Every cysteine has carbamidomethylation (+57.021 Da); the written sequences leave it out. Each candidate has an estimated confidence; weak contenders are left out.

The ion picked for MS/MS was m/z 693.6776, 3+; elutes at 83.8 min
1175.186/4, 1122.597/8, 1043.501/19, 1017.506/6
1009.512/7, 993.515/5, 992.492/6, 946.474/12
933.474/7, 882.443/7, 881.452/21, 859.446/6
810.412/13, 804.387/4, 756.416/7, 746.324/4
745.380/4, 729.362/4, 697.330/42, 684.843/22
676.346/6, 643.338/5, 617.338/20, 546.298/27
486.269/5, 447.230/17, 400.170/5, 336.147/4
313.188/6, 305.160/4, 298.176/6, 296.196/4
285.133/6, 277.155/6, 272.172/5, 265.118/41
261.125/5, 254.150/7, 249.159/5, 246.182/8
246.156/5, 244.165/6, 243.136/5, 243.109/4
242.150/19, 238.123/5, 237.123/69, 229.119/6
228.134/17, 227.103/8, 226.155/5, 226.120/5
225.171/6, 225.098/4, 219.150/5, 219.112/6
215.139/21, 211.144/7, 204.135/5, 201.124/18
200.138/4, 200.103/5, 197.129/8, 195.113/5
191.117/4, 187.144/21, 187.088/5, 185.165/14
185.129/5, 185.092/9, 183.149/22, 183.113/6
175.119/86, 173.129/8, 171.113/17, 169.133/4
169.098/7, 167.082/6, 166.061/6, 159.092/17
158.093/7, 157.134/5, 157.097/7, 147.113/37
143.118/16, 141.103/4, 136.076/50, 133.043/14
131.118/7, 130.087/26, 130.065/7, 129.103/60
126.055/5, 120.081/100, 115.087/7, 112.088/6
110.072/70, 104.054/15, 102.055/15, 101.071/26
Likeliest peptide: LGNDFMGITLASNQAVSNAR - 90%
Mods: none; Calculated mass: 2078.0215 Da; Mass error: -5.1 ppm; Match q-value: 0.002; Protein: VOC domain-containing protein (CALB2, A0ABI8ANG1); Species: Felis catus; Measured neutral mass: 2078.011 Da; Residues the ladder does not order: L1-G2, N3-L10, N13-Q14, S17-N18
Identified fragments: {"Imm-Q": 101.07, "Imm-M": 104.05, "Imm-R-NH3": 112.09, "Imm-F": 120.08, "a2": 143.12, "y1-NH3": 158.09, "b2": 171.11, "y1": 175.12, "y2": 246.16, "y4": 447.23, "y5": 546.30, "y6": 617.34, "y8": 859.45, "y9": 946.47, "y10": 1017.51}

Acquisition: In terms of species, the sample is from Felis catus. enzyme=trypsin. Instrument: Q Exactive HF; fragmentation: HCD.